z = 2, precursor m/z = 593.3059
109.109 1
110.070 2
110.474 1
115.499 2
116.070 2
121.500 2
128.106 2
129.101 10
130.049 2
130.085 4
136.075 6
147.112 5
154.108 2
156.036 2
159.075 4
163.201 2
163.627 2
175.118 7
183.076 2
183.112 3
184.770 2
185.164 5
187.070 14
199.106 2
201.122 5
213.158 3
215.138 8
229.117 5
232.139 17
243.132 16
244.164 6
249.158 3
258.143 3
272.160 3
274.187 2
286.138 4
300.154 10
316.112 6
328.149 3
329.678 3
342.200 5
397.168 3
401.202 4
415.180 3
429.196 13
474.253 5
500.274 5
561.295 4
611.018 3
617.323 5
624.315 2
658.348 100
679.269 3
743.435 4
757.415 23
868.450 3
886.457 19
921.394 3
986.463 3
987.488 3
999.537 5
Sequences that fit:
1) GEIEVPTLDGR, 99%
Modified residues: none
Formula: C50H84N14O19
Intensity explained: 69%
Backbone bonds with an ion: 7 of 10
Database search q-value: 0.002
Order not shown by the fragments: G1-E2, T7-D9
Peak identities: 159.075 is a2, 175.118 is y1, 187.070 is b2, 199.106 is internal PT, 201.122 is internal EV-28, 215.138 is internal TL, 229.117 is internal EV, 232.139 is y2, 243.132 is internal EI, 272.160 is a3, 286.138 is internal LDG, 300.154 is b3, 329.678 is y6^2, 342.200 is internal IEV, 401.202 is a4, 429.196 is b4, 500.274 is y9^2, 561.295 is y5, 658.348 is y6, 757.415 is y7, 868.450 is y8-18, 886.457 is y8, 999.537 is y9

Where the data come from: The digesting enzyme was trypsin. MS instrument: Orbitrap Fusion Lumos | fragmentation: HCD.